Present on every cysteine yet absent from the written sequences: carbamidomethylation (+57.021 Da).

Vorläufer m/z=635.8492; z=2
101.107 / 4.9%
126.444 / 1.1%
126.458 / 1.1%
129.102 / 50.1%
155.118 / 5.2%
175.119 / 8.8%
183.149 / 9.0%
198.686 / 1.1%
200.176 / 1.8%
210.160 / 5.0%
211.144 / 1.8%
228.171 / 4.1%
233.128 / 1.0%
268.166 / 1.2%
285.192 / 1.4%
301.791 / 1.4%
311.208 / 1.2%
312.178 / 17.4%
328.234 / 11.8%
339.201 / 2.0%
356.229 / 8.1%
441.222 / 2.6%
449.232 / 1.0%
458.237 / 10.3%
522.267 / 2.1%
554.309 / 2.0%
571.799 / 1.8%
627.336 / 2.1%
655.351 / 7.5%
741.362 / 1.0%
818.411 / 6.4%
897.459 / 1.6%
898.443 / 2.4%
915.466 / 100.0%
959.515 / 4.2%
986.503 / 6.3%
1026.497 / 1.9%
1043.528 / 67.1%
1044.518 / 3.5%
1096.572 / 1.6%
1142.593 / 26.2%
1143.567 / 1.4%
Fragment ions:
y1 +R	175.12
y2 +H	312.18
y3 +E	441.22
y4 +L	554.31
y5 +T	655.35
y6 +Y	818.41
y7 +P	915.47
y7^2	458.24
y8 +A	986.50
y9 +G	1043.53
y9^2	522.27
y10 +V	1142.59
y10^2	571.80
b2 +KV	228.17
b3 +G	285.19
b4 +A	356.23
b9	959.52
b10 +H	1096.57
y7-H2O	897.46
y7-NH3	898.44
y7-H2O^2	449.23
y9-NH3	1026.50
b2-H2O	210.16
b2-NH3	211.14
b3-NH3	268.17
b4-NH3	339.20
a1	101.11
a2	200.18
a4	328.23
p-NH3^2	627.34
Best match: KVGAPYTLEHR (near certain, 99%)
Modifications: none
Mass error: +0.7 ppm
Matched intensity: 80%
Backbone bonds with an ion: 10 of 10
Measured neutral mass: 1269.684 Da
Residues whose order the peaks leave open: none

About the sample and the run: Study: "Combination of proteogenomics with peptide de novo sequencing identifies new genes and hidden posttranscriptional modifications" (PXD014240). Organism of origin: Sordaria macrospora. Sample details: strain: R19027 (wild type); genotype: wild type; genome: PRJNA391581; material: mycelium; time: 7 days; medium: BMM liquid medium; method: trypsin digestion, pH 8. The digesting enzyme was trypsin.